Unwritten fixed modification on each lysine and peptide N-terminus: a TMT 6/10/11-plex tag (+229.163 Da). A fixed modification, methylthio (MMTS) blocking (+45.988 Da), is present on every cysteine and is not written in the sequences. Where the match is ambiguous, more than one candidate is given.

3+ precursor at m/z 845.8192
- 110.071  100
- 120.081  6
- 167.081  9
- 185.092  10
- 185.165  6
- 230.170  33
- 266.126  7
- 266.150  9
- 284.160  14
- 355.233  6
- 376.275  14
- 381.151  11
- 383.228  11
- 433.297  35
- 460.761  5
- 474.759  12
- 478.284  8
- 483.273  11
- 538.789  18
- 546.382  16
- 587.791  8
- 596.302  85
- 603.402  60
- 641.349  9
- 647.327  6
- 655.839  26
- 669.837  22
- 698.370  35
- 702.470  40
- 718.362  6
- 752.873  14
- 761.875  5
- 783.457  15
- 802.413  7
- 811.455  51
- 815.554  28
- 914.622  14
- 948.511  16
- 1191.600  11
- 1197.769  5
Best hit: TFYGLHQDFPSVVIVGLGK
Conf.: 0.99
Elemental formula: C115[13C]8H189N25[15N]2O30
Monoisotopic mass: 2534.4303 Da
Error: +2.2 ppm
Matched intensity: 93%
Cleavages seen: 17 of 18
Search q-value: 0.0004
Source protein: Cytosol aminopeptidase (LAP3, G1SFP0)
Taxon: Oryctolagus cuniculus
Residues whose order the peaks leave open: T1-F2
Assignments: 110.071: immonium H | 120.081: immonium F | 167.081: int. PS-H2O | 185.092: int. PS | 230.170: cleaved tag | 266.126: int. HQ | 266.150: int. PSV-H2O | 284.160: int. PSV | 376.275: y1 | 381.151: int. HQD | 383.228: int. PSVV | 433.297: y2 | 474.759: b6++ | 478.284: b2 | 538.789: b7++ | 546.382: y3 | 587.791: b8-NH3++ | 596.302: b8++ | 603.402: y4 | 641.349: b3 | 669.837: b9++ | 698.370: b4 | 702.470: y5 | 718.362: b10++ | 752.873: b11-H2O++ | 761.875: b11++ | 783.457: a5 | 802.413: b12-H2O++ | 811.455: b5 | 815.554: y6 | 914.622: y7 | 948.511: b6 | 1191.600: b8 | 1197.769: y10

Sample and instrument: Source species: Oryctolagus cuniculus. Recorded for this sample: strain: New Zealand White; material: left ventricular myocardium; tmt channels: daunorubicin-treated and saline control, 3 animals each. The proteins had been digested by trypsin. Instrument and fragmentation method: Q Exactive, HCD.